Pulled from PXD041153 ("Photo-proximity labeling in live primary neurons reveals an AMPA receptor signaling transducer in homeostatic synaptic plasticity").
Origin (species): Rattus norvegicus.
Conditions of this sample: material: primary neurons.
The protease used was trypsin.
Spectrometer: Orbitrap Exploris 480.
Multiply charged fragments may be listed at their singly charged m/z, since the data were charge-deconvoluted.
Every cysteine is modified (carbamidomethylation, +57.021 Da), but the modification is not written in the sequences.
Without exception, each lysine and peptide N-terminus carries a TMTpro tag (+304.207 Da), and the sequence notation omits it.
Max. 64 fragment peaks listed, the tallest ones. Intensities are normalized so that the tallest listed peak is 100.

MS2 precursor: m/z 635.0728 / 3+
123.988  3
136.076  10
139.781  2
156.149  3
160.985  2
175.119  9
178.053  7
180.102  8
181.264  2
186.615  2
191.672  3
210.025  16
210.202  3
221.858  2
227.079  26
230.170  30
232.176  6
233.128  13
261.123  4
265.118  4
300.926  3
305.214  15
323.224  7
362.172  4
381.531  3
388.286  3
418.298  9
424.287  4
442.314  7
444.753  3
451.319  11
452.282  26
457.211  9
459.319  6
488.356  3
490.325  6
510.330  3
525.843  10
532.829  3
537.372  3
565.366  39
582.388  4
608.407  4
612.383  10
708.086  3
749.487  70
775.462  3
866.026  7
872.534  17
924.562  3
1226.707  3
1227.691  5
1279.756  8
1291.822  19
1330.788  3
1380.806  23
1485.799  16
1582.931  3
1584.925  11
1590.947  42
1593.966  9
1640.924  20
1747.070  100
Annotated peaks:
* 175.119 = y1
* 612.383 = y5
* 924.562 = y8
* 418.298 = b1
* 490.325 = b3(2+)
* 525.843 = b4(2+)
* 582.388 = b5(2+)
* 1291.822 = b6
* 305.214 = tag ion
Proposed peptide: LKEALQPLINR (prob. 0.90)
PTMs: only the fixed ones
Intensity explained: 12%
Bonds covered: 6 of 10
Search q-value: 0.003
Protein: Dedicator of cytokinesis 7 (Dock7, A0A8I6ACL2)
Protein positions: 2092-2102
Protein's organism: Rattus norvegicus
Stretches of unproven order: K2-E3, P7-N10